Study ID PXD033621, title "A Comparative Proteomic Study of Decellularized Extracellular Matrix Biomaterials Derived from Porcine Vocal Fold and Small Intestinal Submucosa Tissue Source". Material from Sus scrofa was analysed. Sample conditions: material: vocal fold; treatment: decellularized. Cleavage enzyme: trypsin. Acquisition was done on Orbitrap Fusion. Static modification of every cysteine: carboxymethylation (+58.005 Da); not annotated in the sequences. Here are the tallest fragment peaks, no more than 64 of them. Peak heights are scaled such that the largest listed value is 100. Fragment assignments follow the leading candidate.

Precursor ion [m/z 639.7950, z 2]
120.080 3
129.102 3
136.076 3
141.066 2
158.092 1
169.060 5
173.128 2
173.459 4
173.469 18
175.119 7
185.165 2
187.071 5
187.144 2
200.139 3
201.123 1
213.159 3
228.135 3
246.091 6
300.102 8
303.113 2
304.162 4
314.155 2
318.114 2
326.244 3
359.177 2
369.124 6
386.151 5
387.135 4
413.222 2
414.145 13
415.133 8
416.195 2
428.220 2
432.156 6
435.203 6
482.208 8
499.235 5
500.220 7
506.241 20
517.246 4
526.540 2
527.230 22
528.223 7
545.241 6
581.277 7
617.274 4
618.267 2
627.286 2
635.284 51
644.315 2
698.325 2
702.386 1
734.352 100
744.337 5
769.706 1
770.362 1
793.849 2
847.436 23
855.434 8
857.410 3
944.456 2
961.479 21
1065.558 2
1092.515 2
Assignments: y1 175.119, y2 304.162, y3 435.203, y4 506.241, y5 635.284, y6 734.352, y7 847.436, y8 961.479, y9 1092.515, b2 187.071, b3 318.114, b4 432.156, b5 545.241, b6 644.315, y1-NH3 158.092, y5-H2O 617.274, y8-NH3 944.456, b2-H2O 169.060, b3-H2O 300.102, b4-H2O 414.145, b4-NH3 415.133, b5-H2O 527.230, b6-NH3 627.286, a5 517.246, internal IV-CO 185.165, internal NI-CO 200.139, internal IV 213.159, internal NI 228.135, internal MN 246.091, internal GMN 303.113, internal MNI 359.177, internal GMNI 416.195
Hits:
#1 EGMNIVEAMER, very strong
PTMs: none; Formula: C51H87N15O19S2; Calculated mass: 1277.5744 Da; Precursor error: +0.8 ppm; Explained intensity: 74%; Bonds covered: 9 of 10; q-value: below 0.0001; Precursor neutral mass: 1277.575 Da; Order taken from the database: E1-G2